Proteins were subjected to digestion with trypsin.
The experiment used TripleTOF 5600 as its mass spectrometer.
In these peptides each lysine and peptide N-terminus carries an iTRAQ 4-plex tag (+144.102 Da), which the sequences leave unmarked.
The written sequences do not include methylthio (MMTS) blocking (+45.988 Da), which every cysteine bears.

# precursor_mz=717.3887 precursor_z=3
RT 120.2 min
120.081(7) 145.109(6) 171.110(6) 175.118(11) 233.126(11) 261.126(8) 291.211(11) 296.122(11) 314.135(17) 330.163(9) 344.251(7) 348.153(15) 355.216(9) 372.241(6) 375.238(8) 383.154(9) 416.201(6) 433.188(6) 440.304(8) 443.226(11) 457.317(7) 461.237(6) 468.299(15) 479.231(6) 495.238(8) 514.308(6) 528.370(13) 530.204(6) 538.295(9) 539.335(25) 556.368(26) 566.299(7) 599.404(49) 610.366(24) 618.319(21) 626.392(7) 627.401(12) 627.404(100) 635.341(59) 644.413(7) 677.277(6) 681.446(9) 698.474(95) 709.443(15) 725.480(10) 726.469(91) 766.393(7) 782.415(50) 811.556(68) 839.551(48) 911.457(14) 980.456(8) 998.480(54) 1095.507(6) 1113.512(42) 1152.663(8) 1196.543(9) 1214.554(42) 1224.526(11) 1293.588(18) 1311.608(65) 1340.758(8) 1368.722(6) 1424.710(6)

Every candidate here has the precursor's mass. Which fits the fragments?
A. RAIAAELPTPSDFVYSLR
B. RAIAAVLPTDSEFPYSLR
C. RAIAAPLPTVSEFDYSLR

It is B, RAIAAVLPTDSEFPYSLR. b and y ions matched in the spectrum: 6 for A, 17 for B and 6 for C.

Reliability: confident, 99%
Fragment matches: 120.081 (imm(F)) | 145.109 (cleaved tag) | 171.110 (int(AV)) | 175.118 (y1) | 296.122 (int(PTD-H2O)) | 314.135 (int(PTD)) | 344.251 (a2) | 348.153 (int(PYS)) | 355.216 (b2-NH3) | 372.241 (b2) | 375.238 (y3) | 461.237 (int(PYSL)) | 468.299 (b3-NH3) | 528.370 (a4) | 530.204 (int(PTDSE)) | 538.295 (y4) | 539.335 (b4-NH3) | 556.368 (b4) | 599.404 (a5) | 610.366 (b5-NH3) | 618.319 (y5-NH3) | 627.404 (b5) | 635.341 (y5) | 677.277 (int(PTDSEF)) | 698.474 (a6) | 709.443 (b6-NH3) | 726.469 (b6) | 782.415 (y6) | 811.556 (a7) | 839.551 (b7) | 911.457 (y7) | 998.480 (y8) | 1095.507 (y9-H2O) | 1113.512 (y9) | 1152.663 (b10) | 1196.543 (y10-H2O) | 1214.554 (y10) | 1293.588 (y11-H2O) | 1311.608 (y11) | 1424.710 (y12)